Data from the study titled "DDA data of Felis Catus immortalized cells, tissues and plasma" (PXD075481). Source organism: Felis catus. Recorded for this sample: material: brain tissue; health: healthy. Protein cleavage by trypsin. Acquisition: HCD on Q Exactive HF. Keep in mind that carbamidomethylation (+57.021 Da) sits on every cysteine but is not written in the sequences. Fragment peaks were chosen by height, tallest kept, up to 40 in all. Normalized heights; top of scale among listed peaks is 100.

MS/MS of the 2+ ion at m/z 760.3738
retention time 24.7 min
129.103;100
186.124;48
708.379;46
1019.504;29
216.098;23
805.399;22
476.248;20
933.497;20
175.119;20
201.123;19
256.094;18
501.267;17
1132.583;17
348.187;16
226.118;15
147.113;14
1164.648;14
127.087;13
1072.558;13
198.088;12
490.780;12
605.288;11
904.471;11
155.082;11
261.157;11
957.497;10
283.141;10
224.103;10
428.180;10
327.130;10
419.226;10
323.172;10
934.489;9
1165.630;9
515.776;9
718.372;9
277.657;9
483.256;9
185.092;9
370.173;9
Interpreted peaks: 129.103 = y1-H2O+; 147.113 = y1+; 186.124 = y2-H2O+; 198.088 = internal GAS-H2O; 216.098 = internal GAS; 261.157 = y3+; 348.187 = y4+; 370.173 = b4-H2O+; 419.226 = y5+; 476.248 = y6+; 483.256 = b5-H2O+; 501.267 = b5+; 605.288 = y7+; 718.372 = y8+; 805.399 = y9+; 904.471 = y10+; 1019.504 = y11+; 1132.583 = y12+
Match: SDGKIDVSIEGASGGK (confidence 99%)
Modifications: none
Chemical formula: C62H106N18O26
Precursor error: -12.8 ppm
Intensity explained: 56%
Bond coverage: 11 of 15
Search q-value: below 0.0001
Order not shown by the fragments: S1-K4